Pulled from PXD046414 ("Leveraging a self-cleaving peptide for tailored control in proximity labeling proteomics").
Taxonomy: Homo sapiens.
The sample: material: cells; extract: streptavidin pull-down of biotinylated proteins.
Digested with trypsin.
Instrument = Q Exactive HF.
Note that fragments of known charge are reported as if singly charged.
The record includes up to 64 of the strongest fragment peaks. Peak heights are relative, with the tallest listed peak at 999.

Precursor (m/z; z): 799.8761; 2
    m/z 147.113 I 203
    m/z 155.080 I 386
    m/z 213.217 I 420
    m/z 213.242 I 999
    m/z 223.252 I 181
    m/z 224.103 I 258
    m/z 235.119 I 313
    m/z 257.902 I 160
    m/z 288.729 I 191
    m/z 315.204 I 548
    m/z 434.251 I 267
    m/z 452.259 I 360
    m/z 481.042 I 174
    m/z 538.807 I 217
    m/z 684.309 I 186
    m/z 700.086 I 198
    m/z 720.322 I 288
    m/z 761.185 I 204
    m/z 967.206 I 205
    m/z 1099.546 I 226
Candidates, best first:
#1 GPSEETGGAVFDHPAK | good
Modifications: none | Molecular formula: C69H103N19O25 | Calculated mass: 1597.7372 Da | Precursor mass error: +0.2 ppm | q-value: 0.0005 | Species: Homo sapiens | Residues whose order the peaks leave open: G1-P2, S3-E5, T6-D12, P14-A15
Explained peaks: 147.113 is y1; 155.080 is b2; 224.103 is b3-H2O; 315.204 is y3; 434.251 is y4-H2O; 452.259 is y4; 1099.546 is y11